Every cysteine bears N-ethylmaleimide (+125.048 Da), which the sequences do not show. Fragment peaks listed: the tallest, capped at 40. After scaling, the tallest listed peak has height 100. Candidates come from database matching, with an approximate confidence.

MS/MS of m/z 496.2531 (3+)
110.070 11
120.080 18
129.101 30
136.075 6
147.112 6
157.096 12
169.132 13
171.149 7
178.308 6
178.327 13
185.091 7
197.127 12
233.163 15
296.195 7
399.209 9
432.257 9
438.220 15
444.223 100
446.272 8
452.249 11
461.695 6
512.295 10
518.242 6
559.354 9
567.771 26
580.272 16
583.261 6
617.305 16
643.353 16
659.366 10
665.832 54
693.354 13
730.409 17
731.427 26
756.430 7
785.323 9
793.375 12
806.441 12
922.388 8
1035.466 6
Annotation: 147.112 y1, 583.261 y4, 785.323 y6, 922.388 y7, 461.695 y7 2+, 1035.466 y8, 518.242 y8 2+, 567.771 y9 2+, 617.305 y10 2+, 665.832 y11 2+, 444.223 y11 3+, 157.096 b2, 129.101 a2, 296.195 internal-VPV, 110.070 imm(H)
Best hit: GVPVVLHSDHCAK - 0.99
PTMs: only the fixed ones
Theoretical neutral mass: 1485.7398 Da
Precursor mass error: -1.6 ppm
Backbone bonds with an ion: 8 of 12
Measured neutral mass: 1485.737 Da
Order taken from the database: G1-V2, S8-D9, H10-A12

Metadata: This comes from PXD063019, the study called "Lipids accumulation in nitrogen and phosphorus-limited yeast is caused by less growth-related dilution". Species listed for the study: Yarrowia lipolytica and Rhodotorula toruloides. Recorded for this sample: strain: IFO0880; material: cells; method: label-free data-dependent acquisition, Orbitrap Fusion Lumos. The enzyme used for digestion was trypsin. These are HCD spectra.